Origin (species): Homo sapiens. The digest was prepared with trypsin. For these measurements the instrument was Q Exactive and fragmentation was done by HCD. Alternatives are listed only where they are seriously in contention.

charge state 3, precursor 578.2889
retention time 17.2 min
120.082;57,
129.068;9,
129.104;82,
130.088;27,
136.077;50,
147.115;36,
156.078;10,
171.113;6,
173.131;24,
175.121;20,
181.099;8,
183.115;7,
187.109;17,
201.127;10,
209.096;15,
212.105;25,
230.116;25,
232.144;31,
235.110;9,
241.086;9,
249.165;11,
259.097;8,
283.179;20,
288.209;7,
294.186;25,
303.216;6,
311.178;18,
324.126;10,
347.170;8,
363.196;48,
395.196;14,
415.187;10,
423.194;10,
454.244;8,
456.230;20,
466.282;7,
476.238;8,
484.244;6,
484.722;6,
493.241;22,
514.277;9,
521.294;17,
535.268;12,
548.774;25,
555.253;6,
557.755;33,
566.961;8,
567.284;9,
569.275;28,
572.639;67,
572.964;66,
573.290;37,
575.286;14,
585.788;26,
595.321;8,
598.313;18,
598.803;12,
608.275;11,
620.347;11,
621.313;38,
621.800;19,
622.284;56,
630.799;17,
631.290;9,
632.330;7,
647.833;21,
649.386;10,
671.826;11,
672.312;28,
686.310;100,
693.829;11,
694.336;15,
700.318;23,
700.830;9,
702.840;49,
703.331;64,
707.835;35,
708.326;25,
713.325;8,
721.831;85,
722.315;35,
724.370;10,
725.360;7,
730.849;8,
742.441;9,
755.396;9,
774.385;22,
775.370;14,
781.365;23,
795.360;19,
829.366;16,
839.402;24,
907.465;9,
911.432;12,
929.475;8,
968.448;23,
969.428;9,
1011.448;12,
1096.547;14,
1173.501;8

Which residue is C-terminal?
It is arginine (R).

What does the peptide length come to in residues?
The peptide has 17 residues.

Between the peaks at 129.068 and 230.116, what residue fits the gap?
The spacing of 101.048 matches threonine (T), whose residue mass is 101.048.

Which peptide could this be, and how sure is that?
GATVYATGTHAQVEDGR, very high, 99%

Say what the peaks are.
b2 = 129.068; imm Y = 136.077; y1 = 175.121; b3-H2O = 212.105; b3 = 230.116; y2 = 232.144; b4-H2O = 311.178; y3 = 347.170; y8^2 = 456.230; y10^2 = 535.268; y5 = 575.286; y11^2 = 585.788; y12^2 = 621.313; y6-NH3 = 686.310; y13-H2O^2 = 693.829; y13-H2O^2 iso1 = 694.336; y13^2 = 702.840; y7 = 774.385; y8 = 911.432

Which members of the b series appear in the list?
b2 and b3.

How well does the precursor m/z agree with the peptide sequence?
The calculated value is m/z 578.2798, and the resulting error is +15.7 ppm.

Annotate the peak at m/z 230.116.
At m/z 230.116 the ion is b3, which denotes the first 3 residues (GAT), charge 1+.